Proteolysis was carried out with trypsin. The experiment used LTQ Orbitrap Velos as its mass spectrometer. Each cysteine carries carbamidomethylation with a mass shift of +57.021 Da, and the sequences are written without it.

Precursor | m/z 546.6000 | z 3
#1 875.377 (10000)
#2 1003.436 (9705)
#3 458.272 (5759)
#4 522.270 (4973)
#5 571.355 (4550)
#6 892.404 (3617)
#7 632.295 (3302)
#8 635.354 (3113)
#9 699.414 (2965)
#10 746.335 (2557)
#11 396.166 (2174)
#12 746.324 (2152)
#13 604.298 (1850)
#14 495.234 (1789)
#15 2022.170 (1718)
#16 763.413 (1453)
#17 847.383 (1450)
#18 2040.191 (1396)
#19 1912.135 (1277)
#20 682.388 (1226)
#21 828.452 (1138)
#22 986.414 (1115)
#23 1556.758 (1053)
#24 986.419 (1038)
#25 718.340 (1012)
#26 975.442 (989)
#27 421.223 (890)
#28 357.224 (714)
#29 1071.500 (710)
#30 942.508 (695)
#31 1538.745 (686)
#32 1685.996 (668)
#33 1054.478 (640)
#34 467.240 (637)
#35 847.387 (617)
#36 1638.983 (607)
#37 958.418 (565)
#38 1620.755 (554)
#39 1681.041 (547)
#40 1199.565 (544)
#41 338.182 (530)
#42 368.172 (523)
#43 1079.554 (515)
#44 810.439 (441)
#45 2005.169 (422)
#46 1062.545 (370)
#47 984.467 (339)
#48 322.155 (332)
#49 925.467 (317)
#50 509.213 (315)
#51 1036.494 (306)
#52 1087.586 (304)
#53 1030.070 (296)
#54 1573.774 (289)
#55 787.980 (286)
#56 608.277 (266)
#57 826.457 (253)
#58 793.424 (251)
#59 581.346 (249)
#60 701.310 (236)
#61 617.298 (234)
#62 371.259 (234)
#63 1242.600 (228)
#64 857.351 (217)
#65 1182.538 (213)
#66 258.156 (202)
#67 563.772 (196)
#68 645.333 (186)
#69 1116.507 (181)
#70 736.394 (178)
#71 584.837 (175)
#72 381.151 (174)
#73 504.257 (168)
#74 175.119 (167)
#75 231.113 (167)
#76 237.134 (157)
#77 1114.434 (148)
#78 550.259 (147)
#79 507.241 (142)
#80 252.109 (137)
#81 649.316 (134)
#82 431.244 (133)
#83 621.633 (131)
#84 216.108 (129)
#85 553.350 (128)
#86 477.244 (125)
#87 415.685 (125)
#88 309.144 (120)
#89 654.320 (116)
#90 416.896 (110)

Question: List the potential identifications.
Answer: (pyro)-QFHVHNEQITVM(ox)R, confident, 99%

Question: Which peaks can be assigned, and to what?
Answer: 875.377 [b7] | 1003.436 [b8] | 458.272 [y4-CH4SO] | 522.270 [y4] | 571.355 [y5-CH4SO] | 632.295 [b5] | 635.354 [y5] | 699.414 [y6-CH4SO] | 746.335 [b6] | 396.166 [b3] | 604.298 [a5] | 495.234 [b4] | 763.413 [y6] | 847.383 [a7] | 828.452 [y7-CH4SO] | 986.414 [b8-NH3] | 718.340 [a6] | 975.442 [a8] | 421.223 [y3] | 357.224 [y3-CH4SO] | 467.240 [a4] | 1199.565 [b10-H2O] | 368.172 [a3] | 1079.554 [y9-CH4SO] | 322.155 [y2] | 509.213 [internal-HNEQ] | 258.156 [y2-CH4SO] | 563.772 [y9-NH3++] | 381.151 [internal-HNE] | 504.257 [y4-H2O] | 175.119 [y1] | 231.113 [a2] | 237.134 [internal-HV] | 252.109 [internal-HN]

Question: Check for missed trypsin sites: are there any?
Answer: No missed cleavages.

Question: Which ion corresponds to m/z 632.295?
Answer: The identity of the m/z 632.295 peak is b5: the first 5 residues (QFHVH), charge 1+.

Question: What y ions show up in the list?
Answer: y1, y2, y3, y4, y5 and y6.

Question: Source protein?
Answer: Uncharacterized protein (LOC112273282, A0A2K1IUH4), residues 322 to 334.